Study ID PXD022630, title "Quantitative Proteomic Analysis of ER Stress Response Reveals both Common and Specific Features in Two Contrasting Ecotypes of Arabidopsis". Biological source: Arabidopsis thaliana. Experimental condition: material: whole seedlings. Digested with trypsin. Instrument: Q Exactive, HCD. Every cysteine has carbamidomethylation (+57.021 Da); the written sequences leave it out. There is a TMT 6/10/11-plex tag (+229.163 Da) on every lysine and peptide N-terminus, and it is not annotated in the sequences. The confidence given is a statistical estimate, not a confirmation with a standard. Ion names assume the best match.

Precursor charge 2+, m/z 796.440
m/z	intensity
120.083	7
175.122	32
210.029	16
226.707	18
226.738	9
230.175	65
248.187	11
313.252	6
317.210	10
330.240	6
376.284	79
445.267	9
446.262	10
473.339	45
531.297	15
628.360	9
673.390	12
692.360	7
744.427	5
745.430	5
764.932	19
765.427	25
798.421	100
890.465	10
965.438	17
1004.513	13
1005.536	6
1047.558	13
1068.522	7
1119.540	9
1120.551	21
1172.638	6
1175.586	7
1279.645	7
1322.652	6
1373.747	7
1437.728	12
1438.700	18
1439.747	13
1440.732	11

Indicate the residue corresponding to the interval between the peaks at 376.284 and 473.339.
The spacing comes out at 97.055. That corresponds to proline (P), residue mass 97.053.

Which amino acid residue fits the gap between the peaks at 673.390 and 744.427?
A gap of 71.037 fits alanine (A), residue mass 71.037.

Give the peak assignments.
376.284 = y1 +K; 473.339 = y2 +P; 317.210 = b1 +S; 445.267 = b2 +Q; 673.390 = b4 +LD; 744.427 = b5 +A; 1004.513 = b7 +ME; 1119.540 = b8 +D; 230.175 = cleaved tag

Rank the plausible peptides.
SQLDAMEDPK
Confidence in the match: 99%
Alternative assignments: none

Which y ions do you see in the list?
y1 and y2.